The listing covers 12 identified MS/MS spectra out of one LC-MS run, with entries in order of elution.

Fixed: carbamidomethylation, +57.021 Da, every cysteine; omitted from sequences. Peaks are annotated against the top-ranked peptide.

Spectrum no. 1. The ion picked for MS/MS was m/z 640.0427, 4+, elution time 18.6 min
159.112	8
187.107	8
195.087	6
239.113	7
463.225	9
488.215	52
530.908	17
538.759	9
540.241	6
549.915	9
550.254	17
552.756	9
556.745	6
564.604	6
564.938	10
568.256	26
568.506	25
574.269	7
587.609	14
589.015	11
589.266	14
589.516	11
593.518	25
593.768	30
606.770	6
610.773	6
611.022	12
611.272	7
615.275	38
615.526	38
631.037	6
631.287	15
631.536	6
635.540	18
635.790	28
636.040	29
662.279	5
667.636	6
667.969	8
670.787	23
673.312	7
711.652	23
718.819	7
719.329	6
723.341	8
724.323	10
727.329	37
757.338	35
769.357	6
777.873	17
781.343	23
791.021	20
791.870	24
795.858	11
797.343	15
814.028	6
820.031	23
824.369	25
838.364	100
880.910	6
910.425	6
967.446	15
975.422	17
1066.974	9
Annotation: 159.112 a2; 187.107 b2; 195.087 GH internal; 239.113 TH internal; 463.225 y5; 488.215 y11^2; 530.908 y16^3; 540.241 b5; 549.915 y17^3; 550.254 y6; 552.756 b10^2; 556.745 y12^2; 568.256 y22^4; 568.506 y22^4+i; 587.609 y18^3; 593.518 y23^4; 593.768 y23^4+i; 615.275 y24^4; 615.526 y24^4+i; 635.540 precursor-H2O^4; 635.790 precursor-NH3^4; 636.040 precursor-NH3^4+i; 662.279 y14-NH3^2; 670.787 y14^2; 673.312 y20^3; 711.652 y21^3; 718.819 y15-NH3^2; 723.341 b13^2; 724.323 y8; 727.329 y15^2; 757.338 y22^3; 781.343 y9; 791.021 y23^3; 791.870 b14^2; 795.858 y16^2; 797.343 b7; 820.031 y24^3; 824.369 y17^2; 838.364 y10; 880.910 y18^2; 910.425 b8; 967.446 b9; 975.422 y11; 1066.974 y21^2
Candidate sequences:
1. VSTHDQELGHLNNHHGGSSSSGGSR (prob. 99%)
Cleavages seen: 17 of 24
Precursor neutral mass: 2556.142 Da

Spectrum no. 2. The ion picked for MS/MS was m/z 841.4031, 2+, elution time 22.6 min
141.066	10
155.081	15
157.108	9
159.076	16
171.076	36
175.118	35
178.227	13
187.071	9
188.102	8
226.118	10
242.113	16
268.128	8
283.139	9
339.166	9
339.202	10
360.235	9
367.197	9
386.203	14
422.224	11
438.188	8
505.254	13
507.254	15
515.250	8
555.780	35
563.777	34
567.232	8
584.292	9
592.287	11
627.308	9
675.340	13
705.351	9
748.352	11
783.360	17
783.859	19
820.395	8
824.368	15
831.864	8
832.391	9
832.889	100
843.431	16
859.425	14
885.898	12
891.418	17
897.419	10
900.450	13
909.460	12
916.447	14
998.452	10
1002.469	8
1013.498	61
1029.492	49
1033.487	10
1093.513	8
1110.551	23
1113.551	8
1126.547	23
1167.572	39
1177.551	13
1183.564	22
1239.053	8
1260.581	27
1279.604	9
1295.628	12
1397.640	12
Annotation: 157.108 y1-H2O; 175.118 y1; 422.224 b3; 505.254 y4; 832.391 precursor-H2O^2; 832.889 precursor-NH3^2; 1177.551 b10; 1260.581 y11; 1397.640 y12
Candidate sequences:
1. RQHPGCLAQEACVR (prob. 90%)
Cleavages seen: 4 of 13
Precursor neutral mass: 1680.792 Da

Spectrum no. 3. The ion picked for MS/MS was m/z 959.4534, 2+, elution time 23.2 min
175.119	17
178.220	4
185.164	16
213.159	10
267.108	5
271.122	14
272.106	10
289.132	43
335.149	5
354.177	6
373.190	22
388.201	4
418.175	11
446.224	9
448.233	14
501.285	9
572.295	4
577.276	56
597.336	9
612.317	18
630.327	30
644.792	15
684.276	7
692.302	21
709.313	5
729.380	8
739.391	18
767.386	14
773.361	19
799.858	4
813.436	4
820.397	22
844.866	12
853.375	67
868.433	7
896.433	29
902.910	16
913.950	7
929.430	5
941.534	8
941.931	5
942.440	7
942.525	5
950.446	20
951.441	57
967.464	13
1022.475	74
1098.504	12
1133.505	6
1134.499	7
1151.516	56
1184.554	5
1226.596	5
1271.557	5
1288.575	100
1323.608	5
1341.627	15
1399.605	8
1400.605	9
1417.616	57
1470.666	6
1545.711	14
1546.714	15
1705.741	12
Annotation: 175.119 y1; 185.164 a2; 213.159 b2; 267.108 EH internal; 289.132 CK internal; 335.149 y2; 373.190 b3; 388.201 VCK internal; 418.175 CKE internal; 448.233 y3; 501.285 b4; 577.276 y4; 612.317 b5-H2O; 630.327 b5; 644.792 y10^2; 692.302 y5; 709.313 y11^2; 739.391 a6; 767.386 b6; 773.361 y12^2; 820.397 y6; 844.866 y13-NH3^2; 853.375 y13^2; 868.433 a7; 896.433 b7; 902.910 y14^2; 950.446 precursor-H2O^2; 951.441 y7; 967.464 b8; 1022.475 y8; 1098.504 b9; 1133.505 y9-H2O; 1134.499 y9-NH3; 1151.516 y9; 1226.596 b10; 1271.557 y10-NH3; 1288.575 y10; 1323.608 b11-H2O; 1341.627 b11; 1399.605 y11-H2O; 1400.605 y11-H2O+i; 1417.616 y11; 1470.666 b12; 1545.711 y12; 1546.714 y12+i; 1705.741 y13
Candidate sequences:
1. LVCKEHEAMKDELCR (prob. 99%)
Cleavages seen: 14 of 14
Precursor neutral mass: 1916.892 Da

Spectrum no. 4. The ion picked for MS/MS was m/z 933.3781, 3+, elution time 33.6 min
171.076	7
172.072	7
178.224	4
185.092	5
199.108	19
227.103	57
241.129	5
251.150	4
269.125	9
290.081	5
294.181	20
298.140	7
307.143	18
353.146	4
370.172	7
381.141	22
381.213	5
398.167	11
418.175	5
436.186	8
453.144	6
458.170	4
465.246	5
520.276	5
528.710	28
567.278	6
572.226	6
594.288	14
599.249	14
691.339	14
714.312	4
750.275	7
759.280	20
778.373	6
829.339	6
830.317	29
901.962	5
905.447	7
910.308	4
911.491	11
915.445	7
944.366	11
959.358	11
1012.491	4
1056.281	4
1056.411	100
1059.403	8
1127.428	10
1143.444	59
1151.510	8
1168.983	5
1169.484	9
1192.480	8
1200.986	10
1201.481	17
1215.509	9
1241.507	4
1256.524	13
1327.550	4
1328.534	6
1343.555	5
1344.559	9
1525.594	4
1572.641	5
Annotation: 172.072 b2; 185.092 SP internal; 199.108 PE-CO internal; 227.103 PE internal; 241.129 a3; 269.125 b3; 290.081 EC internal; 294.181 PPV internal; 298.140 PEA internal; 307.143 y2; 370.172 a4; 381.141 b4-NH3; 381.213 PPVS internal; 398.167 b4; 418.175 y3-H2O; 436.186 y3; 453.144 CYE internal; 458.170 PEAC internal; 520.276 PEPPV internal; 528.710 y8^2; 567.278 PPVSGE internal; 572.226 y9^2; 599.249 y4; 691.339 b7; 750.275 PEACYE internal; 759.280 y5; 778.373 b8; 830.317 y6; 959.358 y7; 1056.411 y8; 1143.444 y9; 1168.983 y21-CH4SO^2; 1169.484 y21-CH4SO^2+i; 1192.480 y21-NH3^2; 1200.986 y21^2; 1201.481 y21^2+i; 1256.524 y10; 1343.555 y11; 1572.641 y13
Candidate sequences:
1. GNPEPPVSGEM[+15.9949]DDNSLSPEACYECK (prob. 99%)
Cleavages seen: 16 of 24
Precursor neutral mass: 2797.112 Da

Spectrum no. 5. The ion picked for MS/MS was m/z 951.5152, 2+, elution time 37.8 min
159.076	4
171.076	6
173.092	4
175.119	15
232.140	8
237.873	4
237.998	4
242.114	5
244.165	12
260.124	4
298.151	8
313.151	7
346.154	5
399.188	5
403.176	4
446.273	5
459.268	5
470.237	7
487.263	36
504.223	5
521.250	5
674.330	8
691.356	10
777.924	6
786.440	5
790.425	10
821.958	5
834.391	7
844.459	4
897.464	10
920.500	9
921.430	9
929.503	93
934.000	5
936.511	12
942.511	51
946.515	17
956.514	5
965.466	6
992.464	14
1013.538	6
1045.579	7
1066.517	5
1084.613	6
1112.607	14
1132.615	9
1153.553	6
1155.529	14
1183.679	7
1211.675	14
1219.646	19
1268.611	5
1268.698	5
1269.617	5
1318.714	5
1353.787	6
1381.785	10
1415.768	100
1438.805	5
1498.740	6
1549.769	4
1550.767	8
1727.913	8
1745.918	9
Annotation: 159.076 AS internal; 173.092 b2; 175.119 y1; 232.140 y2; 242.114 b3-H2O; 260.124 b3; 313.151 b4-H2O; 346.154 y3-NH3; 459.268 a5; 470.237 b5-NH3; 487.263 b5; 504.223 y5-NH3; 521.250 y5; 674.330 y7-NH3; 691.356 y7; 777.924 y16-NH3^2; 786.440 y16^2; 790.425 y8; 821.958 y17^2; 942.511 precursor-H2O^2; 946.515 y10; 956.514 b10; 1013.538 b11; 1045.579 y11; 1084.613 a12; 1112.607 b12; 1132.615 y12; 1183.679 a13; 1211.675 b13; 1219.646 y13; 1268.698 b14; 1318.714 y14; 1353.787 a15; 1381.785 b15; 1415.768 y15; 1438.805 b16; 1727.913 b19
Candidate sequences:
1. TASARPVSSVGVVGLGTMGR (prob. 99%)
Cleavages seen: 17 of 19
Precursor neutral mass: 1901.016 Da

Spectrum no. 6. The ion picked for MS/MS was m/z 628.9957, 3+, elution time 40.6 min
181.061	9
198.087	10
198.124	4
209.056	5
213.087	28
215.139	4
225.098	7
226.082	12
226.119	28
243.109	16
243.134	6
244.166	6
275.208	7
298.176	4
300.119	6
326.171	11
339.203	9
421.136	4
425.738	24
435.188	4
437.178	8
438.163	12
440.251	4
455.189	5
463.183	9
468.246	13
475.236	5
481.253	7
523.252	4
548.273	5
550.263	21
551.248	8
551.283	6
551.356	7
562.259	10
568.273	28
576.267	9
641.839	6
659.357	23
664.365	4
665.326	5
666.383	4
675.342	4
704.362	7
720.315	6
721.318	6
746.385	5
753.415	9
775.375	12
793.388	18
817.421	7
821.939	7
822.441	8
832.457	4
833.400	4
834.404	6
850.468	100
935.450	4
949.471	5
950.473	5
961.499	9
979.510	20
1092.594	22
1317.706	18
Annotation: 198.124 PQ-CO internal; 213.087 PD internal; 215.139 LE-CO internal; 225.098 b2-H2O; 226.082 b2-NH3; 226.119 PQ internal; 243.109 b2; 243.134 LE internal; 275.208 y2; 300.119 PSD internal; 326.171 PDI internal; 339.203 IPQ internal; 425.738 y7^2; 437.178 b4-H2O; 438.163 b4-NH3; 455.189 b4; 463.183 PSDY internal; 468.246 PQLE internal; 481.253 y8-H2O^2; 550.263 b5-H2O; 551.248 b5-NH3; 551.283 PDIPQ internal; 551.356 y4; 568.273 b5; 576.267 PSDYL internal; 659.357 y11^2; 664.365 PDIPQL internal; 665.326 b6; 666.383 y5; 704.362 PSDYLK internal; 753.415 y6; 775.375 b7-H2O; 793.388 b7; 821.939 y14^2; 822.441 y14^2+i; 832.457 y7-H2O; 850.468 y7; 961.499 y8-H2O; 979.510 y8; 1092.594 y9; 1317.706 y11
Candidate sequences:
1. QNPDIPQLEPSDYLKK (prob. 99%)
Cleavages seen: 11 of 15
Precursor neutral mass: 1883.965 Da

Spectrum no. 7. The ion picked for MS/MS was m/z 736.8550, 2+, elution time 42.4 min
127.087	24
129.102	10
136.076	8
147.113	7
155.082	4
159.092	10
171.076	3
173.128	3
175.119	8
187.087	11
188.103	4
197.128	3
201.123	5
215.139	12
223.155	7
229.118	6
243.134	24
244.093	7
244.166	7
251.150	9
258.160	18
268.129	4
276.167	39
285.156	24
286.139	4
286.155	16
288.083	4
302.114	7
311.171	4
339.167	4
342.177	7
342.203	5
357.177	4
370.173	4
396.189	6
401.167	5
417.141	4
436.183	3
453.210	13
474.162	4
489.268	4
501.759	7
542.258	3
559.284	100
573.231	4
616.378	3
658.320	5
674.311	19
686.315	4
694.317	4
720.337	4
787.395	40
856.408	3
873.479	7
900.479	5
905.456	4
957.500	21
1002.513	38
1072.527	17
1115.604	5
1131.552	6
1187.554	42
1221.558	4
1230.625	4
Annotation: 159.092 imm. W; 175.119 y1; 201.123 ID-CO internal; 229.118 ID internal; 258.160 a2; 276.167 y2; 286.139 DGI internal; 286.155 b2; 288.083 DDG internal; 302.114 WD internal; 342.203 IID internal; 401.167 DDGI internal; 417.141 WDD internal; 474.162 WDDG internal; 542.258 y5-NH3; 559.284 y5; 573.231 b5; 658.320 a6; 674.311 y6; 686.315 b6; 787.395 y7; 900.479 y8; 957.500 y9; 1072.527 y10; 1187.554 y11
Candidate sequences:
1. VWDDGIIDPADTR (prob. 99%)
Cleavages seen: 9 of 12
Precursor neutral mass: 1471.695 Da

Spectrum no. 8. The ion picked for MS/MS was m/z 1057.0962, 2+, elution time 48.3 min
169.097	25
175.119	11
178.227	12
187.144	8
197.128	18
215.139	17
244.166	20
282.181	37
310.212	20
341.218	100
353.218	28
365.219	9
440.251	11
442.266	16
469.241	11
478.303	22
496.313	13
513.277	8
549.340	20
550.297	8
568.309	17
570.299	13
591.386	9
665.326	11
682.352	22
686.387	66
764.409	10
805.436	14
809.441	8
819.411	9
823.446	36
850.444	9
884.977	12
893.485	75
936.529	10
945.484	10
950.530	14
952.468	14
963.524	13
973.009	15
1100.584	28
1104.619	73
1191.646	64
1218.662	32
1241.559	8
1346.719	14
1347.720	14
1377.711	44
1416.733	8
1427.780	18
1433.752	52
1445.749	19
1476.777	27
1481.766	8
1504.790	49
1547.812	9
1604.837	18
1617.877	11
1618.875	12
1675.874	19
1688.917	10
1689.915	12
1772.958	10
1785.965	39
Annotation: 169.097 PA internal; 187.144 a2; 197.128 b2-H2O; 215.139 b2; 244.166 y2; 282.181 IPA internal; 310.212 b3-H2O; 341.218 y3; 353.218 PALA internal; 440.251 PALAS internal; 442.266 y4; 478.303 b5-H2O; 496.313 b5; 568.309 PALASQ internal; 591.386 b6-H2O; 686.387 y6; 805.436 y7-H2O; 809.441 y15^2; 823.446 y7; 884.977 y17-NH3^2; 893.485 y17^2; 936.529 y8; 1104.619 y10; 1218.662 y11; 1346.719 y12; 1347.720 y12+i; 1416.733 y13-NH3; 1433.752 y13; 1504.790 y14; 1617.877 y15; 1618.875 y15+i; 1688.917 y16; 1689.915 y16+i; 1772.958 b17; 1785.965 y17
Candidate sequences:
1. ITIPALASQNPAIHPFTPPK (prob. 99%)
Cleavages seen: 15 of 19
Precursor neutral mass: 2112.178 Da

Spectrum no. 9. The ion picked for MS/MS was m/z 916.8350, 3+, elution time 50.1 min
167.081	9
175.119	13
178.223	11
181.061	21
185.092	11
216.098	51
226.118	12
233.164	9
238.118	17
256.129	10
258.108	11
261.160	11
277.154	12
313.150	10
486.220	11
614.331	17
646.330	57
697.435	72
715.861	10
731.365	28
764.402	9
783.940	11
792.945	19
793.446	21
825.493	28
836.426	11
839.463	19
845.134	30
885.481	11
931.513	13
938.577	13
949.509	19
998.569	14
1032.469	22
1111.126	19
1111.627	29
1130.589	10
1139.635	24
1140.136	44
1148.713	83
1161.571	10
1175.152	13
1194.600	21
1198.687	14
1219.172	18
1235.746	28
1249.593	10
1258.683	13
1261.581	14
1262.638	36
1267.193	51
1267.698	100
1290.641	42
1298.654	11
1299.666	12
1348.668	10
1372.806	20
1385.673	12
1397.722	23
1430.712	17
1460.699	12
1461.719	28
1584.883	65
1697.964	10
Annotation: 175.119 y1; 216.098 b2; 226.118 AGP internal; 238.118 PSA-H2O internal; 256.129 PSA internal; 313.150 b3; 697.435 y7; 783.940 y15-H2O^2; 792.945 y15^2; 793.446 y15^2+i; 825.493 y8; 845.134 y25^3; 938.577 y9; 998.569 y19^2; 1111.126 y21^2; 1111.627 y21^2+i; 1139.635 y22^2; 1140.136 y22^2+i; 1148.713 y11; 1175.152 y23^2; 1235.746 y12; 1258.683 y25-NH3^2; 1267.193 y25^2; 1267.698 y25^2+i; 1372.806 y13; 1584.883 y15; 1697.964 y16
Candidate sequences:
1. SQPSAGPQLNALPDHSPLLQPGLAALR (prob. 99%)
Cleavages seen: 15 of 26
Precursor neutral mass: 2747.483 Da

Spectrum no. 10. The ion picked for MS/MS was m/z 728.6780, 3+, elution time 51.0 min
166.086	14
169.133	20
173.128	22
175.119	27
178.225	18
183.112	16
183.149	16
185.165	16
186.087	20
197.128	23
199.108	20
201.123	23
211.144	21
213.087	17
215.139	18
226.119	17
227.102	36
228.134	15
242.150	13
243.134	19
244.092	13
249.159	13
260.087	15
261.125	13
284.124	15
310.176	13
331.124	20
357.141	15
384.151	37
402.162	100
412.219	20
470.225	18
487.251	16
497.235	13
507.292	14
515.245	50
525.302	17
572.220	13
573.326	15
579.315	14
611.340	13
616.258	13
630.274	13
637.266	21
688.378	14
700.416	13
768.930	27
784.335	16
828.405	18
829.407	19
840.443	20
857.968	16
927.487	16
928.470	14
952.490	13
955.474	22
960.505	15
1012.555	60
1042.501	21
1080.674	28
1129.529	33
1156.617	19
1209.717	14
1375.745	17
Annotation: 197.128 b2-CH4SO; 261.125 b2; 310.176 y2; 412.219 y7-NH3^2; 611.340 y5; 637.266 b5; 784.335 b6; 840.443 y7; 955.474 y8; 1042.501 y9; 1129.529 y10
Candidate sequences:
1. LM[+15.9949]FNDFLSASSDTQTSLYK (prob. 90%)
Cleavages seen: 9 of 18
Precursor neutral mass: 2183.012 Da

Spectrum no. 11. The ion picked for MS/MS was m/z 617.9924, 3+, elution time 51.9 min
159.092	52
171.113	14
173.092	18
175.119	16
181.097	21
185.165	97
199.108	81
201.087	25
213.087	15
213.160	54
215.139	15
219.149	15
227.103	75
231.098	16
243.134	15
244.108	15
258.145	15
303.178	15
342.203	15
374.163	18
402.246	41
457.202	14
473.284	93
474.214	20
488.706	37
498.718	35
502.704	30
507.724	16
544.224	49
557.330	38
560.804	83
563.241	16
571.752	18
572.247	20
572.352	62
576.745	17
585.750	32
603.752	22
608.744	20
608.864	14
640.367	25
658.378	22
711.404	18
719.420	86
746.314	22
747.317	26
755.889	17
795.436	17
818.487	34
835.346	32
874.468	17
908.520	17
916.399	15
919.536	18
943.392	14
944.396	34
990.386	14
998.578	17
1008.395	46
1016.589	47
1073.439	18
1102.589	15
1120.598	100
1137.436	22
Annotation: 159.092 imm. W; 185.165 a2; 213.160 b2; 258.145 y2-H2O; 342.203 b3; 557.330 y5; 560.804 y10^2; 640.367 y6-H2O; 658.378 y6; 755.889 y13^2; 795.436 y7; 908.520 y8; 1102.589 y10-H2O; 1120.598 y10
Candidate sequences:
1. VLEFGWPDLHTPALEK (prob. 90%)
Cleavages seen: 7 of 15
Precursor neutral mass: 1850.955 Da
Probably mixed in: AEYEGDGIPTVFVAVAGR (3+), giving 175.119 y1; 201.087 b2; 303.178 y3; 402.246 y4; 473.284 y5; 572.352 y6; 719.420 y7; 818.487 y8; 835.346 b8; 919.536 y9; 1016.589 y10

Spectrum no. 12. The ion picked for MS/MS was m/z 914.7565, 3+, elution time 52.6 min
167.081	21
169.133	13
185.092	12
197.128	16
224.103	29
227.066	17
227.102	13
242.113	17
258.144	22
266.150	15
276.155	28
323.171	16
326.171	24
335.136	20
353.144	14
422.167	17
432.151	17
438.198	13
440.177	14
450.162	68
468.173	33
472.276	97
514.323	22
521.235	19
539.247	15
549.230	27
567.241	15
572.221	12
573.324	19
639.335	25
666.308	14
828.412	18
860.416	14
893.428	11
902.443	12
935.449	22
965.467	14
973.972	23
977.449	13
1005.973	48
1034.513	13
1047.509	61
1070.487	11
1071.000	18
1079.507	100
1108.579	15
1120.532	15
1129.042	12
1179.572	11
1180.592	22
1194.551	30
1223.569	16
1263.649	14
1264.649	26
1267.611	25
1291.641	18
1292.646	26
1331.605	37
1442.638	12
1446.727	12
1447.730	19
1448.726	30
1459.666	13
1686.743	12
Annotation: 167.081 PS-H2O internal; 169.133 PV-CO internal; 185.092 PS internal; 197.128 PV internal; 224.103 GPS-H2O internal; 227.066 b2-H2O; 242.113 GPS internal; 258.144 y2-H2O; 276.155 y2; 326.171 PVE internal; 468.173 b5-H2O; 472.276 y4; 567.241 b6-H2O; 573.324 y5; 666.308 y11^2; 828.412 y14-CH4SO^2; 860.416 y14^2; 893.428 precursor-CH4SO^3; 935.449 y8; 973.972 y17-CH4SO^2; 1005.973 y17^2; 1034.513 y9; 1047.509 y18-CH4SO^2; 1071.000 y18-NH3^2; 1079.507 y18^2; 1120.532 y19-NH3^2; 1129.042 y19^2; 1194.551 y10; 1267.611 y11-CH4SO; 1331.605 y11; 1442.638 y12-NH3; 1459.666 y12
Candidate sequences:
1. EDGPSVFGSFFLQHCVTM[+15.9949]NTPVEK (prob. 99%)
Cleavages seen: 12 of 23
Precursor neutral mass: 2741.248 Da

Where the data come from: Species of origin: Homo sapiens. Digest: trypsin. How were the spectra acquired? On Orbitrap Fusion Lumos, using HCD.